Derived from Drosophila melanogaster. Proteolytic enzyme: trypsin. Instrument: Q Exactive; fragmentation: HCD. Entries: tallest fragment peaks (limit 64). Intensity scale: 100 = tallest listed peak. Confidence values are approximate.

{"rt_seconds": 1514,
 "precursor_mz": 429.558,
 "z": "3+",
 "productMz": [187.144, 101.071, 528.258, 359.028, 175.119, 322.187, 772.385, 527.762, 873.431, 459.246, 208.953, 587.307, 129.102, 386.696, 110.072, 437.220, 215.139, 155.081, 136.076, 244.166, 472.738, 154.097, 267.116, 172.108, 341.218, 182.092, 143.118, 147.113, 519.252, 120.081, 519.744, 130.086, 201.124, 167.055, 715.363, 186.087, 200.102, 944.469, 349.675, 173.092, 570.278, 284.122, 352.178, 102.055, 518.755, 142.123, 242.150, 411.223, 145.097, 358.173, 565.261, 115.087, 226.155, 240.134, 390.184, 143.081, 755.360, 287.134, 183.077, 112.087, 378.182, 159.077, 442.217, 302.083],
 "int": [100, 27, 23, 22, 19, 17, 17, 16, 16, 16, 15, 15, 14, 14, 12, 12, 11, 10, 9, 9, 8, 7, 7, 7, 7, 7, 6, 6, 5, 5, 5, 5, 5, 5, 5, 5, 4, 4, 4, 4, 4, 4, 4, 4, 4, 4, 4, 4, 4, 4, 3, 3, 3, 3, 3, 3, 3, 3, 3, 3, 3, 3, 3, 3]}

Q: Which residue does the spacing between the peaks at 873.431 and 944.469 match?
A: The step is 71.038; alanine (A) has residue mass 71.037 and matches it.

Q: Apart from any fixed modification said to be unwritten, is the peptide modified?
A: Negative.

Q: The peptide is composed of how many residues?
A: The peptide has 11 residues.

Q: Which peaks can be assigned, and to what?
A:
- 175.119: y1
- 322.187: y2
- 459.246: y3
- 587.307: y4
- 715.363: y5
- 772.385: y6
- 386.696: y6 2+
- 873.431: y7
- 437.220: y7 2+
- 944.469: y8
- 472.738: y8 2+
- 215.139: b2
- 442.217: y3-NH3
- 570.278: y4-NH3
- 349.675: y5-NH3 2+
- 755.360: y6-NH3
- 378.182: y6-NH3 2+
- 527.762: y9-H2O 2+
- 528.258: y9-NH3 2+
- 187.144: a2
- 145.097: internal AT-CO
- 155.081: internal AT-H2O
- 159.077: internal TG
- 172.108: internal QA-CO
- 173.092: internal AT
- 186.087: internal GQ
- 200.102: internal QA
- 242.150: internal LQ
- 287.134: internal TGQ
- 358.173: internal QATG
- 101.071: imm Q
- 110.072: imm H
- 112.087: imm R-NH3
- 120.081: imm F

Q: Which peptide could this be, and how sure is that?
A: TLQATGQQHFR
Match confidence: very strong, 99%

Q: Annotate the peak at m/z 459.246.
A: The m/z 459.246 peak is y3, meaning the last 3 residues (HFR), charge 1+.

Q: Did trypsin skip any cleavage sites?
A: Missed cleavages: none.